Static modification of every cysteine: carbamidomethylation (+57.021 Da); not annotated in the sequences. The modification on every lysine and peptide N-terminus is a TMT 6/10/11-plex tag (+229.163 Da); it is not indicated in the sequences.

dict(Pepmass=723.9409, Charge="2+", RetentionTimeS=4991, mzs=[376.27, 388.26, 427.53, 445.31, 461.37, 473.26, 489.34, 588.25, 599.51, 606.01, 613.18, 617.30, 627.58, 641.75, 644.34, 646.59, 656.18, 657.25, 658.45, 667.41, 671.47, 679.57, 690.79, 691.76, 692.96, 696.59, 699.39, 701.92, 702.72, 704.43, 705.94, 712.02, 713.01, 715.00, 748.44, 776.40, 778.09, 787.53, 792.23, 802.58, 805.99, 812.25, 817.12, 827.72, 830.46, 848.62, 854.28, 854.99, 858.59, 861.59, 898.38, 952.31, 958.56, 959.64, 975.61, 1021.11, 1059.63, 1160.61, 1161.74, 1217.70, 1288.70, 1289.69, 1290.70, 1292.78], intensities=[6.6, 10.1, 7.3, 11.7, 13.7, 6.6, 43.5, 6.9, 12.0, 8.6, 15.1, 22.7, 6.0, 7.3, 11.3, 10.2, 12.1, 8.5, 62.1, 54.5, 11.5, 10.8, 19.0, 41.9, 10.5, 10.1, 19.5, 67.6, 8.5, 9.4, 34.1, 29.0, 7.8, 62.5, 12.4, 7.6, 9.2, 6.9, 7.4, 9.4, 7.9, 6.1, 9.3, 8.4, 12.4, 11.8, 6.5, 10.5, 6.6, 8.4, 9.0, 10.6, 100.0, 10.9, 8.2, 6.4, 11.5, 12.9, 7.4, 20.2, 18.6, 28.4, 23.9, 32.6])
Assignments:
m/z 489.34: y2 +KI
m/z 617.30: y3 +Q
m/z 748.44: y4 +M
m/z 861.59: y5 +L
m/z 958.56: y6 +P
m/z 1059.63: y7 +T
m/z 1160.61: y8 +T
m/z 388.26: b2 +GT
m/z 699.39: b5 +TPL
m/z 830.46: b6 +M
m/z 658.45: b8(2+) +QK
m/z 461.37: a3
m/z 715.00: precursor-18(2+)
m/z 959.64: y6 M+1
m/z 1161.74: y8 M+1
Best match: GTTPLMQKI (very high)
Mods: only the fixed ones; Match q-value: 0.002; Protein match: Isoform 1AC of Catenin delta-1 (CTNND1, O60716-3); Residues: 931-939; Measured neutral mass: 1445.867 Da; Residues whose order the peaks leave open: none

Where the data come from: The biological material was derived from Homo sapiens. Sample conditions: fraction: 17. Peptides were produced with trypsin as the protease. Precursors were fragmented using CID; instrument: Orbitrap Fusion Lumos. Fragments were measured at unit resolution, so match them within 0.5 m/z.